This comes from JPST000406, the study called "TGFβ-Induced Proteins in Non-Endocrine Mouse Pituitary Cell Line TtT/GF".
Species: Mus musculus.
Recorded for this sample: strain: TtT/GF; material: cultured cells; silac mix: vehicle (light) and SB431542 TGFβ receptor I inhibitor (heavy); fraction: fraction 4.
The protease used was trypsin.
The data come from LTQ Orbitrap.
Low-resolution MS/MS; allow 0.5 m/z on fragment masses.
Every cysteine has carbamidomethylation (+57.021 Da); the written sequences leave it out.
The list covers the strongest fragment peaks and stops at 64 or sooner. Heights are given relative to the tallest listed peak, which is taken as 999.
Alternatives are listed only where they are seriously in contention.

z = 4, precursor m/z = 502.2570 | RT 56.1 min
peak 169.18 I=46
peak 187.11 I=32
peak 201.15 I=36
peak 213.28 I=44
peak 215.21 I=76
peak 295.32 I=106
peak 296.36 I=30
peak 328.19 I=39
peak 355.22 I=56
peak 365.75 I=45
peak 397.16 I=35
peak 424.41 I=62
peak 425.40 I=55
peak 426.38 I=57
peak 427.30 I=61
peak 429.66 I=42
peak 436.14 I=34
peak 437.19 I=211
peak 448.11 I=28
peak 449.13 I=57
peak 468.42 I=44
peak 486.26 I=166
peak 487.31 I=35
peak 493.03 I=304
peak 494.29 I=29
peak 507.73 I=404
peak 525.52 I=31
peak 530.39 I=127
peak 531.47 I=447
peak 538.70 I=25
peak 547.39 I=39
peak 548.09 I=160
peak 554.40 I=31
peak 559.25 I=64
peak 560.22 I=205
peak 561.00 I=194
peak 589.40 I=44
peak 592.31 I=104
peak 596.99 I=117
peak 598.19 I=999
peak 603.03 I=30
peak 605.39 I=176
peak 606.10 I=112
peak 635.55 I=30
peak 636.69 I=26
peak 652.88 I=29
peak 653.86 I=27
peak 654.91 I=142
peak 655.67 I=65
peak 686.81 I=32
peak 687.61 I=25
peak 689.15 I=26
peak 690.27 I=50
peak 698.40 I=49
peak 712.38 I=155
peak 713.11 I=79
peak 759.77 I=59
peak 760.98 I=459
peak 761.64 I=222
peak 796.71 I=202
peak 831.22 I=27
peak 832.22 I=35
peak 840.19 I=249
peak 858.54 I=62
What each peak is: y16+++ 598.19 | y13++ 760.98 | y14+++ 531.47 | y13+++ 507.73 | y15++ 840.19 | y11+++ 437.19 | y14++ 796.71 | y10++ 605.39 | b5 486.26 | y9++ 548.09 | y12++ 712.38 | y11++ 654.91 | y4++ 295.32 | b2 215.21 | y7 858.54 | b7 698.40 | y4 589.40 | b3 328.19 | b4-H2O 397.16 | b5 13C 487.31 | a2 187.11
Peptide matches:
* VDISAPDVDVHGPDWHLK(+6)	near certain, 99%
Mods: a heavy SILAC label on K18 | Formula: C84[13C]6H134N24O28 | Source protein: AHNAK nucleoprotein (Ahnak, E9Q616) | Protein positions: 4412-4429 | Stretches of unproven order: V1-D2, V10-H11, G12-D14, W15-K18